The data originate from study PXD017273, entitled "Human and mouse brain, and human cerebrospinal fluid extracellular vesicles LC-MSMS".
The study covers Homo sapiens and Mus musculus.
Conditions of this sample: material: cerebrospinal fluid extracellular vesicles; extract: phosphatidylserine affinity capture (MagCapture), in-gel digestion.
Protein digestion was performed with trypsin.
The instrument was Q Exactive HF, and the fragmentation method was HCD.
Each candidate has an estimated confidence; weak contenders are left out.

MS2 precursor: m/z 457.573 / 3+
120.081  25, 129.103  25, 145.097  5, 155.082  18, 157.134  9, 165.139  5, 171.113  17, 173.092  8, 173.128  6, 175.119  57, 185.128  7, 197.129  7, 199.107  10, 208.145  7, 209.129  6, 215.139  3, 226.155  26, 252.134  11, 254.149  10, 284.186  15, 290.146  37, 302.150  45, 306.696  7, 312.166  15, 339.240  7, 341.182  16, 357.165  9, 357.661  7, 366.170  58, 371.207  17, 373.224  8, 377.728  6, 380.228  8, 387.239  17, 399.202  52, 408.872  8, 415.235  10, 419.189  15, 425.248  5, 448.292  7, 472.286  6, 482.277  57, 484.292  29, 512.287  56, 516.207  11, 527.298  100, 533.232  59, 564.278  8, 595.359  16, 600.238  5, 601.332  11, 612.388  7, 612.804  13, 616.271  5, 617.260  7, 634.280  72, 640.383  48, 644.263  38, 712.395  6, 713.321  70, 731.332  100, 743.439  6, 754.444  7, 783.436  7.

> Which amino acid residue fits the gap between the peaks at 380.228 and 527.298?
A difference of 147.070 is observed; it matches phenylalanine (F), residue mass 147.068.

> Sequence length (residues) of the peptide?
Length: 12 residues.

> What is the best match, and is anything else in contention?
KPPGFLPTNEDR [0.99]

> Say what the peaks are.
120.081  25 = imm F, 129.103  25 = n/a, 145.097  5 = n/a, 155.082  18 = int PG, 157.134  9 = n/a, 165.139  5 = n/a, 171.113  17 = int PT-CO, 173.092  8 = n/a, 173.128  6 = n/a, 175.119  57 = y1, 185.128  7 = n/a, 197.129  7 = n/a, 199.107  10 = int PT, 208.145  7 = b2-H2O, 209.129  6 = b2-NH3, 215.139  3 = n/a, 226.155  26 = b2, 252.134  11 = int PPG, 254.149  10 = n/a, 284.186  15 = n/a, 290.146  37 = y2, 302.150  45 = int PGF, 306.696  7 = n/a, 312.166  15 = n/a, 339.240  7 = n/a, 341.182  16 = n/a, 357.165  9 = y6-H2O^2+, 357.661  7 = y6-NH3^2+, 366.170  58 = y6^2+, 371.207  17 = n/a, 373.224  8 = n/a, 377.728  6 = n/a, 380.228  8 = b4, 387.239  17 = n/a, 399.202  52 = int PPGF, 408.872  8 = n/a, 415.235  10 = int PGFL, 419.189  15 = y3, 425.248  5 = n/a, 448.292  7 = n/a, 472.286  6 = n/a, 482.277  57 = n/a, 484.292  29 = n/a, 512.287  56 = int PPGFL, 516.207  11 = y4-NH3, 527.298  100 = b5, 533.232  59 = y4, 564.278  8 = y10-H2O^2+, 595.359  16 = n/a, 600.238  5 = n/a, 601.332  11 = n/a, 612.388  7 = a6, 612.804  13 = y11-H2O^2+, 616.271  5 = y5-H2O, 617.260  7 = n/a, 634.280  72 = y5, 640.383  48 = b6, 644.263  38 = n/a, 712.395  6 = n/a, 713.321  70 = y6-H2O, 731.332  100 = y6, 743.439  6 = n/a, 754.444  7 = n/a, 783.436  7 = n/a.

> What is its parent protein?
Sodium/iodide cotransporter (SLC5A5, Q92911, Homo sapiens), residues 600 to 611.

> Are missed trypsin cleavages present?
No, none.

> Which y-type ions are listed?
y1, y2, y3, y4, y5 and y6.

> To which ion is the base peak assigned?
m/z: 527.298 | Ion: b5 | Description: the first 5 residues (KPPGF), charge 1+